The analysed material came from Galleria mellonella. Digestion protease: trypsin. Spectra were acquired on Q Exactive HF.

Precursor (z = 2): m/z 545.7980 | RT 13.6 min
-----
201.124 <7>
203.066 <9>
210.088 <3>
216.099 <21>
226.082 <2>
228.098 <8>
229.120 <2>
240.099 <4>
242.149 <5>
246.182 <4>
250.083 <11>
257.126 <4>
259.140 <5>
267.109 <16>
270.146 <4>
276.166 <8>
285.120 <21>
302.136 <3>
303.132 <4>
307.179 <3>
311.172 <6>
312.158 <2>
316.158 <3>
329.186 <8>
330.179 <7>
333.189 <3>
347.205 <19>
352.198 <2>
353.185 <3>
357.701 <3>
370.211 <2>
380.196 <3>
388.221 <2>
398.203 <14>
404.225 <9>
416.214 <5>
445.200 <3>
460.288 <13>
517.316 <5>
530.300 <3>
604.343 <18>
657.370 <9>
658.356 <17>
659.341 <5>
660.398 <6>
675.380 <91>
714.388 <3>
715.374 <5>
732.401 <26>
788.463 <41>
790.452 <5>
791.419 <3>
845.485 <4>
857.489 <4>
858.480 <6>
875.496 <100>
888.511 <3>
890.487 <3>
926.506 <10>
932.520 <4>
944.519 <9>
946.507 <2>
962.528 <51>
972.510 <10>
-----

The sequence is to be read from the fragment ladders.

The precursor sits at m/z 545.7980 with charge 2+, so the neutral mass is 1089.581 Da.

Starting from water plus a proton (19.018), the y series reads from the C-terminus:
y2 276.166: +257.148 = a gap that could be E + K, or R + T
y3 347.205: +71.039 = A
y4 460.288: +113.083 = L/I
y6 675.380: +215.092 = a gap that could be N + T, or Q + S
y7 788.463: +113.083 = L/I
y8 875.496: +87.033 = S
y9 962.528: +87.032 = S
MH+ minus the last y ion: 128.06 = A with the terminal +57.02

The b-ion series, read from the N-terminus, with a start of 1.007 (one proton):
b2 216.099: +215.092 = a gap that could be N + T, or Q + S
b3 303.132: +87.033 = S
b4 416.214: +113.082 = L/I

The steps fix (cam)-ASSL[215.092]LA[257.148], where a mass stands for residues that they leave open. Any L could be I.

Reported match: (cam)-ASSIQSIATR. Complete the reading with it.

QS weighs 215.091, for the gap of 215.092.
TR weighs 257.149, for the gap of 257.148.
The peptide's calculated mass is 1089.578 Da.

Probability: 0.85
Peaks accounted for: 201.124 int(SI), 216.099 b2, 242.149 int(IQ), 259.140 y2-NH3, 276.166 y2, 285.120 b3-H2O, 303.132 b3, 329.186 y6-H2O²⁺, 330.179 y3-NH3, 347.205 y3, 388.221 a4, 398.203 b4-H2O, 416.214 b4, 460.288 y4, 657.370 y6-H2O, 658.356 y6-NH3, 675.380 y6, 788.463 y7, 857.489 y8-H2O, 875.496 y8, 944.519 y9-H2O, 962.528 y9